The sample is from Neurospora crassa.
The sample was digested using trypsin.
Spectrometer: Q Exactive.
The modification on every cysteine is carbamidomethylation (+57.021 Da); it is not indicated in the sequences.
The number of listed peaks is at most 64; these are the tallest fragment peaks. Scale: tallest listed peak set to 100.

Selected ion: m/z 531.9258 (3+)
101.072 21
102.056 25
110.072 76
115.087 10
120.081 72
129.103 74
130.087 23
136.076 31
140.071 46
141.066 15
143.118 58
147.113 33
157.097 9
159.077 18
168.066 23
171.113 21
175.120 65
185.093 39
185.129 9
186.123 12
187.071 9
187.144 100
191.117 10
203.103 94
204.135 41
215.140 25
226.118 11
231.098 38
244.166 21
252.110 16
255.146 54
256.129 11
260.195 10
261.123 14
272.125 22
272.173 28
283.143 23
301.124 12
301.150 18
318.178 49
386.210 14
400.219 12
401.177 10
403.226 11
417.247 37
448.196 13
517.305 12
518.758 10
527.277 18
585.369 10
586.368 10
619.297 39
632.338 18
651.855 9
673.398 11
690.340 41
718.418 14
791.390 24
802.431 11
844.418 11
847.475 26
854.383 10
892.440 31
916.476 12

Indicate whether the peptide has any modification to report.
None.

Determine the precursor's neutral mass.
In daltons, 1592.756, from (m/z − 1.00728) × 3.

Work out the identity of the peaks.
203.10 a2
110.07 immonium H
129.10 y1-18
120.08 immonium F
318.18 y3
204.14 y2
231.10 b2
417.25 y4
147.11 y1
136.08 immonium Y
102.06 immonium E
130.09 y1-17
527.28 y10(2+)
301.15 y3-17
448.20 internal-FYH
186.12 y2-18
400.22 y4-17
518.76 y10-17(2+)

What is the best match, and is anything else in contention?
1. TEFYHNNSAIVNGK, 99%